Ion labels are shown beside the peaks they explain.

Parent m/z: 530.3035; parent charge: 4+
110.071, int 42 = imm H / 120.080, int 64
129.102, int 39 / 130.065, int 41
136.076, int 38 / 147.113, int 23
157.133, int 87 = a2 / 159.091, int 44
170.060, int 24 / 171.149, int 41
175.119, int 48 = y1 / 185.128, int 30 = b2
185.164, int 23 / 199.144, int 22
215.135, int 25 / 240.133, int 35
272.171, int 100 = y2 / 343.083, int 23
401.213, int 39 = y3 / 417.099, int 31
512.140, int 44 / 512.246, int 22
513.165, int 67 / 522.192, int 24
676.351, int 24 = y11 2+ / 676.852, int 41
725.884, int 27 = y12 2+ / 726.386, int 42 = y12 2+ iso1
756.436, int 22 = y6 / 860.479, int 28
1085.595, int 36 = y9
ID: LAGTVLLVHETLDQVKEPR
Estimated confidence: 0.90
Modifications: none; Elemental formula: C94H160N26O29; Intensity explained: 41%; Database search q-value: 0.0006; Neutral mass: 2117.185 Da; Stretches of unproven order: L1-A2, G3-L7, H9-E10, T11-D13, Q14-K16

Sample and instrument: Metaproteomic analysis of biological traces recovered from historical garments to identify proteins from humans, microbes and other organisms. Thirteen textile samples were analysed. Sample conditions: material: biological traces on historical clothing; extract: SDS-PAGE single band, trypsin digest. The protease here was trypsin. The peptides were measured on Orbitrap Astral.